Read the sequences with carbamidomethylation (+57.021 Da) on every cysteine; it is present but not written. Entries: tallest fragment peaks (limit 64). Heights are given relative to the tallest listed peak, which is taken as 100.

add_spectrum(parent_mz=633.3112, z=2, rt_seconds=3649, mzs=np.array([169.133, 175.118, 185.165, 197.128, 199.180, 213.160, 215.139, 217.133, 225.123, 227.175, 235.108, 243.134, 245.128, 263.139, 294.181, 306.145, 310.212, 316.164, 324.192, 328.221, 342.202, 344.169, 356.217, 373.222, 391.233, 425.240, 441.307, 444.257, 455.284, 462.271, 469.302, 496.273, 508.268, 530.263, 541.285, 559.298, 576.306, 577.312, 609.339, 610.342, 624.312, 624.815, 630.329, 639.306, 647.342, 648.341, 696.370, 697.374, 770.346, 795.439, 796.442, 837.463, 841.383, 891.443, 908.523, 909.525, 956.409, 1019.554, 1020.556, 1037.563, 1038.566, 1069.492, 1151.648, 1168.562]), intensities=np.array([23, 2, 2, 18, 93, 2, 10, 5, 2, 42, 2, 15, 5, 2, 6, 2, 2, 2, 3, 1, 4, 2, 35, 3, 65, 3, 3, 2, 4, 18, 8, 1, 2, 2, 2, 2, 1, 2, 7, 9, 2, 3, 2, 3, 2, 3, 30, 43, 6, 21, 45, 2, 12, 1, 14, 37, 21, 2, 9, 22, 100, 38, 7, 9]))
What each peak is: 175.118 = y1+, 508.268 = y3+, 639.306 = y4+, 770.346 = y5+, 841.383 = y6+, 956.409 = y7+, 1069.492 = y8+, 1168.562 = y9+, 197.128 = b2+, 310.212 = b3+, 425.240 = b4+, 496.273 = b5+, 344.169 = y2-NH3+, 169.133 = a2+, 624.312 = parent-H2O++, 624.815 = parent-H2O++ isotope
Peptide candidates:
1. PVIDAMMFWR (prob. 99%)
Mods: none
Formula: C59H88N14O13S2
Theoretical neutral mass: 1264.6097 Da
Mass error: -1.4 ppm
Backbone bonds with an ion: 8 of 9
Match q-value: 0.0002
Measured neutral mass: 1264.608 Da
Order not shown by the fragments: F8-W9

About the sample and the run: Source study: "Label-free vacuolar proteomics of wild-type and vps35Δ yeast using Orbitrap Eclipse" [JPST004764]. Sample source (organism): Saccharomyces cerevisiae. Sample details: strain: BY4741; material: isolated vacuoles; genotype: vps35 deletion; time: stationary phase. The enzyme used for digestion was trypsin. Measured on Orbitrap Eclipse (HCD).